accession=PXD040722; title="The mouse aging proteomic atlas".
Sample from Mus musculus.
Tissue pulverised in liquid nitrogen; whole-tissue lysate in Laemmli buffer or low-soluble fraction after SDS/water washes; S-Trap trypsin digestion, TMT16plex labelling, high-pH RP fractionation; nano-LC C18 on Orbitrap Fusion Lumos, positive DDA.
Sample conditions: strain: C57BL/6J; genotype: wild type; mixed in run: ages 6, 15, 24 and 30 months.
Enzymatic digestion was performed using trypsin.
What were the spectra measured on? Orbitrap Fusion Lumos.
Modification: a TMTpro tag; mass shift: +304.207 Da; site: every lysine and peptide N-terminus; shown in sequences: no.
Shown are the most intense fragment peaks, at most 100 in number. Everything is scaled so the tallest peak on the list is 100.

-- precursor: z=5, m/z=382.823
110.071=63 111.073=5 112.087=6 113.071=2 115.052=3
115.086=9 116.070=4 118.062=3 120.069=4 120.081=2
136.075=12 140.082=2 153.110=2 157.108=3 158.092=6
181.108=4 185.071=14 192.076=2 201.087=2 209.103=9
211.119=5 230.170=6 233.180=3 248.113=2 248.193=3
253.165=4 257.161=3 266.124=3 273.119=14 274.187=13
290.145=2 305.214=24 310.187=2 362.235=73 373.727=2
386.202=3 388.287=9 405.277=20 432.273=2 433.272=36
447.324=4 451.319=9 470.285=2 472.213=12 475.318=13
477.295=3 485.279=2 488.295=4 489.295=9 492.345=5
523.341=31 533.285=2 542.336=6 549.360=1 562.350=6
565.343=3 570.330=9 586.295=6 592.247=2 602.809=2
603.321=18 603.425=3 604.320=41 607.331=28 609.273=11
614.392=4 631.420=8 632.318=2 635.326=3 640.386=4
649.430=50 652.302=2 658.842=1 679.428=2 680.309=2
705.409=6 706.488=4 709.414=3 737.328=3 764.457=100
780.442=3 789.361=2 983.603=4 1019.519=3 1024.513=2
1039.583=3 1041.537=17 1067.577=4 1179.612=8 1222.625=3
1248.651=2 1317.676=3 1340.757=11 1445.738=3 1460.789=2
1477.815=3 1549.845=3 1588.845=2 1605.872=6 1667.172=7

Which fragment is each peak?
110.07 = immonium H | 111.07 = immonium H iso1 | 112.09 = immonium R-NH3 | 136.08 = immonium Y | 157.11 = y1-H2O | 158.09 = y1-NH3 | 257.16 = y2-NH3 | 274.19 = y2 | 305.21 = whole tag | 362.24 = b1 | 405.28 = a2 | 433.27 = b2 | 472.21 = internal ARED | 542.34 = a3 | 570.33 = b3 | 602.81 = b8 2+ | 706.49 = y3 | 780.44 = b5-NH3 | 1024.51 = b7-NH3 | 1041.54 = b7 | 1340.76 = y8 | 1460.79 = y9-NH3 | 1477.82 = y9

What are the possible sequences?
{"GAHAREDYKVR": "firm"}

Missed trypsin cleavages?
The sequence shows 2: after R5 and K9.

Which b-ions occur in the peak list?
b1, b2, b3, b7 and b8.

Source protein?
Succinate dehydrogenase [ubiquinone] flavoprotein subunit, mitochondrial (Sdha, Q8K2B3), residues 590 to 600.